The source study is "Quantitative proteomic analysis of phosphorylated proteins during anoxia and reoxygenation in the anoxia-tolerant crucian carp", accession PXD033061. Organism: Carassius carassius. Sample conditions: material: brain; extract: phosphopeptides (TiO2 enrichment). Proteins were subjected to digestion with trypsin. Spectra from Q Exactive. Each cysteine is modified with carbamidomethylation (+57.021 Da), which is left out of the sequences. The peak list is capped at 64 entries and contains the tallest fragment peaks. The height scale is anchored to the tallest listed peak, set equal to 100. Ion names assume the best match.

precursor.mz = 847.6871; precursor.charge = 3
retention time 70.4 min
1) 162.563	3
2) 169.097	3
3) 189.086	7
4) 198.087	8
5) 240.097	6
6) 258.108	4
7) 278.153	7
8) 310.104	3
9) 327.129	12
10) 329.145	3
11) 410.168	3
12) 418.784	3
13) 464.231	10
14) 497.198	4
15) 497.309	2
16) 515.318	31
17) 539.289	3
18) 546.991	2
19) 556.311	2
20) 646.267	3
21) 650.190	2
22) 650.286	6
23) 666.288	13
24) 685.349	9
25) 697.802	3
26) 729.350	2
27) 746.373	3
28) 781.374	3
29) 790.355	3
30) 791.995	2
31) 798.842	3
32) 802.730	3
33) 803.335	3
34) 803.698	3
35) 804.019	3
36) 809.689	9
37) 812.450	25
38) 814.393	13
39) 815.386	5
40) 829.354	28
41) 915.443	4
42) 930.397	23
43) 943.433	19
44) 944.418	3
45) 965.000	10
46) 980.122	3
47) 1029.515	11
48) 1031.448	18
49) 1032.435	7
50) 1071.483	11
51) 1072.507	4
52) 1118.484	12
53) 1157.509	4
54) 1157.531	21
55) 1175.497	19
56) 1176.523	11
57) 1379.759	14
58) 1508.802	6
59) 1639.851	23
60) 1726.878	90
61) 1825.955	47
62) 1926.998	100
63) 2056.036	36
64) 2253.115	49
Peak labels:
* 278.153 = y2 +MK
* 464.231 = y3 +W
* 666.288 = y5 +SD
* 829.354 = y6 +Y
* 930.397 = y7 +T
* 1031.448 = y8 +T
* 1118.484 = y9 +S
* 1175.497 = y10 +G
* 556.311 = b5
* 685.349 = b6 +E
* 814.393 = b7 +E
* 943.433 = b8 +E
* 1071.483 = b9 +Q
* 915.443 = a8
* 329.145 = int(AEQ)
Best hit: KVAEQEEEQS[+79.9663]QGSTTYSDWMK - very strong, 99%
Modifications: phosphorylation on S10
Chemical formula: C103H158N27O44PS
Theoretical neutral mass: 2540.0414 Da
Explained intensity: 24%
Cleavages seen: 13 of 20
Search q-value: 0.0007
Neutral mass: 2540.039 Da
Residues the ladder does not order: K1-Q5, S10-Q11, S17-D18, M20-K21